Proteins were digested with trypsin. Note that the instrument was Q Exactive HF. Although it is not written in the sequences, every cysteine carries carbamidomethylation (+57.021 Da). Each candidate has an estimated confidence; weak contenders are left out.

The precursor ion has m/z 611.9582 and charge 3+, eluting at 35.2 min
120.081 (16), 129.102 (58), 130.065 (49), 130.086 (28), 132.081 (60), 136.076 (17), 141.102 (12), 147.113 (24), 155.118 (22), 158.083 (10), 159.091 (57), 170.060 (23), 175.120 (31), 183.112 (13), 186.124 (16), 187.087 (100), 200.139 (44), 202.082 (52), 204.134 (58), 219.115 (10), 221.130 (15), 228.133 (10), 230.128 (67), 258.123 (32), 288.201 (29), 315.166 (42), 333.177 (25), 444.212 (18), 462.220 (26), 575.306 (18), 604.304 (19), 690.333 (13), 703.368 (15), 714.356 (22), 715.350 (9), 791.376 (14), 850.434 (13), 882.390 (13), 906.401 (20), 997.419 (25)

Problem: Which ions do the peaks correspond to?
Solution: 129.102 (y1-H2O), 130.086 (y1-NH3), 147.113 (y1), 159.091 (imm. W), 186.124 (y2-H2O), 204.134 (y2), 230.128 (a2), 258.123 (b2), 315.166 (y3-H2O), 333.177 (y3), 444.212 (y4-H2O), 462.220 (y4), 575.306 (y5), 690.333 (y6), 791.376 (y7), 906.401 (y8)

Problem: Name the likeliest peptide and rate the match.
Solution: AWSNLNNKDTDIEEGK
Est. probability: 0.99
Next best: nothing close